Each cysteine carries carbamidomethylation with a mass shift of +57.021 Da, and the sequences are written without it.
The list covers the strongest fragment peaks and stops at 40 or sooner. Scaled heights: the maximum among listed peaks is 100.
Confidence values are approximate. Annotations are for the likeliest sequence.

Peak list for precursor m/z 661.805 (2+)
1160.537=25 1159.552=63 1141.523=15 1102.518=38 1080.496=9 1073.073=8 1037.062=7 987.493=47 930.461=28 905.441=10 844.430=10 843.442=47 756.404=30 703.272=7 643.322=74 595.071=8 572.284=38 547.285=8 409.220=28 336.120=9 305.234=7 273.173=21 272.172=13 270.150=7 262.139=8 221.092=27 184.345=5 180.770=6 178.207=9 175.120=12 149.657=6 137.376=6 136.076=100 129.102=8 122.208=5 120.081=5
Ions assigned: y1 +R 175.120 | y3 +SF 409.220 | y4 +Y 572.284 | y5 +A 643.322 | y6 +L 756.404 | y7 +S 843.442 | y8 +S 930.461 | y9 +G 987.493 | y10 +D 1102.518 | y11 +G 1159.552 | b2 +YG 221.092 | b3 +D 336.120 | y11-H2O 1141.523 | imm F 120.081 | imm Y 136.076
Match: YGDGSSLAYSFR
Posterior probability: 0.99
PTMs: none
Elemental formula: C59H83N15O20
Bonds covered: 10 of 11
Neutral mass: 1321.595 Da

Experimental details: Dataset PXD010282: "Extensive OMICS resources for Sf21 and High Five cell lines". Species listed for the study: Spodoptera frugiperda and Trichoplusia ni. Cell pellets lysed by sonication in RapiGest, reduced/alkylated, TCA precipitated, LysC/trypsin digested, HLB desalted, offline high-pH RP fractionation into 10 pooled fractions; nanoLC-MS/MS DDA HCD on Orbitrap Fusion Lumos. Recorded for this sample: strain: High Five; material: cells; extract: tryptic peptides, high pH reversed-phase prefractionated; method: MaxQuant Andromeda peak list, HCD FTMS. Proteins were subjected to digestion with trypsin. Where isotope peaks gave a fragment's charge, it was converted to its singly charged m/z.